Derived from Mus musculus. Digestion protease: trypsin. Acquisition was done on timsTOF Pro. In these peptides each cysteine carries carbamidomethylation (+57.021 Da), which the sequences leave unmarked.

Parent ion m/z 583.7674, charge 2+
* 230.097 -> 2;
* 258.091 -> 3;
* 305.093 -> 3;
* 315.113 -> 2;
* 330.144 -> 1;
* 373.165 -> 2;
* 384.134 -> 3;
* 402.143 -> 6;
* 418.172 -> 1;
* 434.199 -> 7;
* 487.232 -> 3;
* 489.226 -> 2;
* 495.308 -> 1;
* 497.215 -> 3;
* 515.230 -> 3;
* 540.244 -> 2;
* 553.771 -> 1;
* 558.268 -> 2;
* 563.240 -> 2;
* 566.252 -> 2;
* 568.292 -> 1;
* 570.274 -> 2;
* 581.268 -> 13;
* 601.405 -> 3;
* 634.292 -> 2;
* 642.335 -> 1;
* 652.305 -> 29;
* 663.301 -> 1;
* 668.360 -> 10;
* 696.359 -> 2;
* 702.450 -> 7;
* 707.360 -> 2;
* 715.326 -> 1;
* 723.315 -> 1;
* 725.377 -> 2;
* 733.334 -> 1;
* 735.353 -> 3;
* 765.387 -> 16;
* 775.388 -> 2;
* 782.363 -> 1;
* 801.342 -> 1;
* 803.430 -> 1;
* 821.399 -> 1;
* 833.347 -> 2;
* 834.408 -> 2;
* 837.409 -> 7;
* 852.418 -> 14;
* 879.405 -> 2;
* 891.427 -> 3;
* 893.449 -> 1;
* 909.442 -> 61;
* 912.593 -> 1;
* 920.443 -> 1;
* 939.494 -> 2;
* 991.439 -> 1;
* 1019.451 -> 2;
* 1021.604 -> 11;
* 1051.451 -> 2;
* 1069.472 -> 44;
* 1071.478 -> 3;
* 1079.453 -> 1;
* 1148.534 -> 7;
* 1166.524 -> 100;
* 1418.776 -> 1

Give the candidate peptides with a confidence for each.
  PCGSLAFSGDR (confident, 99%)

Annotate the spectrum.
precursor+	1166.524
y9+	909.442
y10+	1069.472
y6+	652.305
y7+	765.387
y8+	852.418
y5+	581.268
y4+	434.199
b4+	402.143
b2+	258.091
b5+	515.230
b5-H2O+	497.215
a5+	487.232
y9-H2O+	891.427
internal CGS	305.093
b4-H2O+	384.134
b3+	315.113
y6-H2O+	634.292
y8-H2O+	834.408
a2+	230.097
b7-H2O+	715.326
internal CGSL	418.172
y3-NH3+	330.144
b7+	733.334